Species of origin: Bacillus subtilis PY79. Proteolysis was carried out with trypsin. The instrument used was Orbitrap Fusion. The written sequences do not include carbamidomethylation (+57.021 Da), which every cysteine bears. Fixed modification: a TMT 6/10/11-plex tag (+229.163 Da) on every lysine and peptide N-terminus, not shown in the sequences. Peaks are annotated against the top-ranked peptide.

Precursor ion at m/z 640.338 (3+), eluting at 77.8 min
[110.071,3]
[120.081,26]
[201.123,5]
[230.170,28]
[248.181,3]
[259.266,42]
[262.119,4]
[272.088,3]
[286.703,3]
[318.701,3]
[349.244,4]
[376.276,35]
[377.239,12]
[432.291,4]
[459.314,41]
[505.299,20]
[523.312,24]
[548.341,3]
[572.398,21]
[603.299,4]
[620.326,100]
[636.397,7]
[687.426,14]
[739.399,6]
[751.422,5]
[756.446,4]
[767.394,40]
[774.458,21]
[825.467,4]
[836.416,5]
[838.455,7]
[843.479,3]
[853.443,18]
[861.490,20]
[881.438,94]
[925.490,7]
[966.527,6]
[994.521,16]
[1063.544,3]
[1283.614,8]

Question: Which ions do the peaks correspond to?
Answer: {"120.081": "imm F", "201.123": "int. LS", "230.170": "whole tag", "262.119": "int. FN", "286.703": "y3-CH4SO^2", "318.701": "y3^2", "349.244": "a1", "376.276": "y1", "377.239": "b1", "459.314": "y2-CH4SO", "505.299": "b2", "523.312": "y2", "572.398": "y3-CH4SO", "603.299": "b3-NH3", "620.326": "b3", "636.397": "y3", "687.426": "y4-CH4SO", "739.399": "a4", "751.422": "y4", "767.394": "b4", "774.458": "y5-CH4SO", "838.455": "y5", "853.443": "a5", "861.490": "y6-CH4SO", "881.438": "b5", "925.490": "y6", "966.527": "a6", "994.521": "b6", "1063.544": "b7-H2O", "1283.614": "b9"}

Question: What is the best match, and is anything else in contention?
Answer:
1) FQDFNLSSDLM(ox)K (99%)